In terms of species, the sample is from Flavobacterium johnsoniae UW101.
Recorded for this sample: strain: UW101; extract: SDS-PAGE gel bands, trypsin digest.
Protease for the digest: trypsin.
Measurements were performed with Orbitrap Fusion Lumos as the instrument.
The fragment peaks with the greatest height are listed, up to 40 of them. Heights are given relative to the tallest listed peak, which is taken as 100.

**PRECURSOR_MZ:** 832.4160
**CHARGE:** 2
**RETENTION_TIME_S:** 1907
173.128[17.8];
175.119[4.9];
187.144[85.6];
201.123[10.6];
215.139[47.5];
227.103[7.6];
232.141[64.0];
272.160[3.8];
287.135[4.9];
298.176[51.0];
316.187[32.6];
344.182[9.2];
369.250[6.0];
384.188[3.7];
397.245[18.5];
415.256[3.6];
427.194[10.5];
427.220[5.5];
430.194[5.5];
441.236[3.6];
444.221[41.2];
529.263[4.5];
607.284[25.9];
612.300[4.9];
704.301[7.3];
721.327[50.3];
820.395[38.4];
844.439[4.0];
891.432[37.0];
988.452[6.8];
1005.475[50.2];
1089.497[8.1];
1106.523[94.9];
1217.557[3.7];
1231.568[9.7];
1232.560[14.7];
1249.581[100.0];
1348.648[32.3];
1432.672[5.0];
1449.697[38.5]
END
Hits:
1) TITVE[Methyl]TNAVNYPDGR [90%]
Theoretical neutral mass: 1662.8213 Da
Mass error: -2.3 ppm
Bond coverage: 12 of 14
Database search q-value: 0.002
Source protein: DUF1573 domain-containing protein (Fjoh_2277, A5FHL9)
Position in protein: 114-128
Species: Flavobacterium johnsoniae
Order not fixed by the main ion series: T1-I2, P12-D13
Matched peaks:
173.128,internal TV-CO
175.119,y1
187.144,a2
201.123,internal TV
215.139,b2
232.141,y2
287.135,internal TNA
298.176,b3-H2O
316.187,b3
344.182,internal TVE[Methyl]
397.245,b4-H2O
415.256,b4
427.194,y4-NH3
430.194,internal E[Methyl]TNA
444.221,y4
607.284,y5
704.301,y6-NH3
721.327,y6
820.395,y7
844.439,b8
891.432,y8
988.452,y9-NH3
1005.475,y9
1089.497,y10-NH3
1106.523,y10
1231.568,y11-H2O
1232.560,y11-NH3
1249.581,y11
1348.648,y12
1449.697,y13